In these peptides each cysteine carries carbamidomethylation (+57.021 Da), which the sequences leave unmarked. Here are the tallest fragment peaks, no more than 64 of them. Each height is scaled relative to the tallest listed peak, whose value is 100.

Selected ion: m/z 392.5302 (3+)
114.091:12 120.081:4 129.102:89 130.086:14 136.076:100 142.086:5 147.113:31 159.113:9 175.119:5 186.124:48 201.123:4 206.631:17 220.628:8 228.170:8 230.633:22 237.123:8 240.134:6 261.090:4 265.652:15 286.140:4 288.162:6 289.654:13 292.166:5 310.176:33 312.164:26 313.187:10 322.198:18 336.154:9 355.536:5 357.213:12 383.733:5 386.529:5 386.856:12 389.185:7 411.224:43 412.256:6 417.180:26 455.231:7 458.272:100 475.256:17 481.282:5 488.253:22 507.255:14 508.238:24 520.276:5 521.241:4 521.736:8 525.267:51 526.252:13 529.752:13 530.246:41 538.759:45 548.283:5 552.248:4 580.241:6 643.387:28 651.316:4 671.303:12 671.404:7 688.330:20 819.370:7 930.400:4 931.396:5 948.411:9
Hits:
1. VKEMYNTYK - near certain, 99%
Mods: none
Bonds covered: 8 of 8
Observed mass: 1174.569 Da
Order not shown by the fragments: none
Marked peaks:
114.091 12 n/a
120.081 4 n/a
129.102 89 y1-H2O+
130.086 14 y1-NH3+
136.076 100 imm Y
142.086 5 n/a
147.113 31 y1+
159.113 9 n/a
175.119 5 n/a
186.124 48 n/a
201.123 4 n/a
206.631 17 n/a
220.628 8 n/a
228.170 8 b2+
230.633 22 n/a
237.123 8 n/a
240.134 6 n/a
261.090 4 internal-EM
265.652 15 n/a
286.140 4 n/a
288.162 6 n/a
289.654 13 n/a
292.166 5 y2-H2O+
310.176 33 y2+
312.164 26 n/a
313.187 10 n/a
322.198 18 n/a
336.154 9 y5-NH3++
355.536 5 n/a
357.213 12 b3+
383.733 5 n/a
386.529 5 prec-H2O+++
386.856 12 prec-NH3+++
389.185 7 internal-KEM
411.224 43 y3+
412.256 6 n/a
417.180 26 n/a
455.231 7 n/a
458.272 100 n/a
475.256 17 n/a
481.282 5 n/a
488.253 22 b4+
507.255 14 y4-H2O+
508.238 24 y4-NH3+
520.276 5 n/a
521.241 4 n/a
521.736 8 n/a
525.267 51 y4+
526.252 13 n/a
529.752 13 y8-H2O++
530.246 41 y8-NH3++
538.759 45 y8++
548.283 5 n/a
552.248 4 internal-KEMY
580.241 6 n/a
643.387 28 n/a
651.316 4 b5+
671.303 12 y5-NH3+
671.404 7 n/a
688.330 20 y5+
819.370 7 y6+
930.400 4 y7-H2O+
931.396 5 n/a
948.411 9 y7+

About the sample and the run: Experimental condition: run type: standard. MS2 fragmentation method: HCD. Origin: chemical peptide synthesis.